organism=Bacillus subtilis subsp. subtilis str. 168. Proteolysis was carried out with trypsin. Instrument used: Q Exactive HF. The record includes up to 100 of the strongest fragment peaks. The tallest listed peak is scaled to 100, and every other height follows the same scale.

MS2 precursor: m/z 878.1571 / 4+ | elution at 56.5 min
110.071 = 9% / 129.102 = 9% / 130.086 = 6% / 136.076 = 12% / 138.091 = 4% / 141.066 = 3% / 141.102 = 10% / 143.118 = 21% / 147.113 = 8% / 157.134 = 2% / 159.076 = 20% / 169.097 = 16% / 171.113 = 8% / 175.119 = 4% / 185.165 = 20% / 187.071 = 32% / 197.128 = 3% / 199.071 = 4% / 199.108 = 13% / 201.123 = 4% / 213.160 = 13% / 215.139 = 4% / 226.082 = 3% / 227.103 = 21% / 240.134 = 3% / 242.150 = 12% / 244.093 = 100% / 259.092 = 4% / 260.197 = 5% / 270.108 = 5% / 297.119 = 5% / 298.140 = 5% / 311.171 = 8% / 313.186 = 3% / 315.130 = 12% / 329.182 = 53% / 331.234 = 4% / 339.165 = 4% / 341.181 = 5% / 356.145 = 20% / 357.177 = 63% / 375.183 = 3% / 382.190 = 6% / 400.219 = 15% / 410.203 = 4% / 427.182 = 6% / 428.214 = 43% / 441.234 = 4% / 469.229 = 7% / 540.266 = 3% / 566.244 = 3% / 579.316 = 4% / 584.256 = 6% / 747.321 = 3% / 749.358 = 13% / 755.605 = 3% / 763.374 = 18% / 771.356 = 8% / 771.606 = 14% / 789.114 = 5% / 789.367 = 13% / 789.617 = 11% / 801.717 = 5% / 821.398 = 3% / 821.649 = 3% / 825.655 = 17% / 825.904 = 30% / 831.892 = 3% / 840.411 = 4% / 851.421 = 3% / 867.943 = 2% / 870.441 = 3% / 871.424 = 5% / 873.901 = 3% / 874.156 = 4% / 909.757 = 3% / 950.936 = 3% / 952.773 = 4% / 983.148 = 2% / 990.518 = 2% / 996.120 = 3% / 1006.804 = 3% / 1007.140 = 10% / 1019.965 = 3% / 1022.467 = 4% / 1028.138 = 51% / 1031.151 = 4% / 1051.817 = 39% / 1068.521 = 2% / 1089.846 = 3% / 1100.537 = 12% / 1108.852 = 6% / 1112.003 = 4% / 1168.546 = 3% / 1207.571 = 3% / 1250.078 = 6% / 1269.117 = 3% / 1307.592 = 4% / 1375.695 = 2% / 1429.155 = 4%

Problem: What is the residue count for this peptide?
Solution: 31 residues in total.

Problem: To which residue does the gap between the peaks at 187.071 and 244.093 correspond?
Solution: Gap of 57.022 observed, consistent with residue mass 57.021 for glycine (G).

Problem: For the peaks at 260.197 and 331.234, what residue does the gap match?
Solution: The residue matching the gap of 71.037 is alanine (A), residue mass 71.037.

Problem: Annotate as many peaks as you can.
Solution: 244.093 b3 | 357.177 b4 | 329.182 a4 | 1028.138 y26 3+ | 428.214 b5 | 1051.817 y27 3+ | 187.071 b2 | 143.118 internal GI-CO | 227.103 internal PE | 159.076 a2 | 356.145 internal PEE | 169.097 internal AP | 400.219 a5 | 199.108 internal PE-CO | 136.076 immonium Y | 242.150 internal AGI | 141.102 internal AP-CO | 129.102 y1-H2O | 110.071 immonium H | 147.113 y1 | 171.113 internal GI | 469.229 internal PEEI | 584.256 internal PEEID | 427.182 internal APEE | 1250.078 y21 2+ | 130.086 y1-NH3 | 871.424 y7 | 298.140 internal APE | 260.197 y2 | 1307.592 y22 2+ | 952.773 y24 3+ | 339.165 b4-H2O | 874.156 p-NH3 4+ isotope | 331.234 y3 | 1112.003 y19 2+ | 410.203 y10 3+ | 579.316 y5 | 259.092 internal EE | 950.936 y16 2+ | 226.082 b3-H2O | 747.321 internal PEEIDY | 1168.546 y20 2+ | 873.901 p-NH3 4+ | 313.186 internal AGIA | 909.757 y23 3+

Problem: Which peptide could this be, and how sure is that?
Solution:
1) DAGIAPEEIDYINAHGTSTYYNDKYETM[+15.9949]AIK	99%

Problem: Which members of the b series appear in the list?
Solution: b2, b3, b4 and b5.